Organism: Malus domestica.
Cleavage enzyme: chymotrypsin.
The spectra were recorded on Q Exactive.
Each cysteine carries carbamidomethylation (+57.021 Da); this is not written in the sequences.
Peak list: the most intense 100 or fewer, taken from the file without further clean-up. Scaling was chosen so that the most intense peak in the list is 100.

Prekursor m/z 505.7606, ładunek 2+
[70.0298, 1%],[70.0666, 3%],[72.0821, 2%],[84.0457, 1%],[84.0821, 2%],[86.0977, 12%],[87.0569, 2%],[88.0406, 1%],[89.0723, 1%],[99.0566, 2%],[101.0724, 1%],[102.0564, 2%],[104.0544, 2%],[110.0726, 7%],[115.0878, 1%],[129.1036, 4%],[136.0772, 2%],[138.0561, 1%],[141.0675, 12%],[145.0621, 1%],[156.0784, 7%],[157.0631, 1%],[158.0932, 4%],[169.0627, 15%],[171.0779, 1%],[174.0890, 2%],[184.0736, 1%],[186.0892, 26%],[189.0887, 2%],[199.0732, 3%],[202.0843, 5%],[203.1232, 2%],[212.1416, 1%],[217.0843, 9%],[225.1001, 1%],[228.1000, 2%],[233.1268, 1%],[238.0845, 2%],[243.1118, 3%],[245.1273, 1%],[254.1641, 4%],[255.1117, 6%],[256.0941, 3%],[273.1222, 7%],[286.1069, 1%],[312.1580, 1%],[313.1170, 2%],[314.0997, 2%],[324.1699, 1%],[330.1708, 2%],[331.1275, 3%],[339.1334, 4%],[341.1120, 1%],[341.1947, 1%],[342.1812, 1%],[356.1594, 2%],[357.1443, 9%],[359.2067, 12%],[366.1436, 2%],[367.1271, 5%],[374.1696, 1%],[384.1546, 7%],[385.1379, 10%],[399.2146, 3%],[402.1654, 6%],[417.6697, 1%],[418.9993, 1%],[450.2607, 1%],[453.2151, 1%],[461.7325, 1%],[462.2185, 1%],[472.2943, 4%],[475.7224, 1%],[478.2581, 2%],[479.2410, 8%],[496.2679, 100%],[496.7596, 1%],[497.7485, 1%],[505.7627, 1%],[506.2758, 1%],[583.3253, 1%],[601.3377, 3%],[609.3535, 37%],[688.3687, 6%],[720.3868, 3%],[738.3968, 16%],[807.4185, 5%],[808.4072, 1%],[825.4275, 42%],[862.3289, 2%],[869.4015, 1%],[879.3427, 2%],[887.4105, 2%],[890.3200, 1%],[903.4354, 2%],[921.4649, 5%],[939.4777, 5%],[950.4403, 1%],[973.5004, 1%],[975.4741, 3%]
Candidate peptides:
1. ANSEIPRSH - confident
Modified residues: none
Chemical formula: C41H67N15O15
Monoisotopic mass: 1009.4941 Da
Precursor mass error: +12.4 ppm
Matched intensity: 77%
Cleavages seen: 8 of 8
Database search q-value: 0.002
Matched peaks:
156.0784 y1
243.1118 y2
399.2146 y3
496.2679 y4
609.3535 y5
738.3968 y6
825.4275 y7
939.4777 y8
186.0892 b2
273.1222 b3
402.1654 b4
225.1001 y2-H2O
478.2581 y4-H2O
479.2410 y4-NH3
720.3868 y6-H2O
807.4185 y7-H2O
808.4072 y7-NH3
921.4649 y8-H2O
461.7325 y8-NH3^2
169.0627 b2-NH3
255.1117 b3-H2O
256.0941 b3-NH3
384.1546 b4-H2O
385.1379 b4-NH3
158.0932 a2
245.1273 a3
374.1696 a4
496.7596 prec-H2O^2
505.7627 prec^2
174.0890 NS-CO internal
184.0736 NS-H2O internal
189.0887 SE-CO internal
199.0732 SE-H2O internal
202.0843 NS internal
217.0843 SE internal
254.1641 PR internal
312.1580 SEI-H2O internal
313.1170 NSE-H2O internal
330.1708 SEI internal
331.1275 NSE internal
341.1947 PRS internal
70.0666 immonium P
84.0457 immonium E-H2O
86.0977 immonium L/I
87.0569 immonium N
102.0564 immonium E
110.0726 immonium H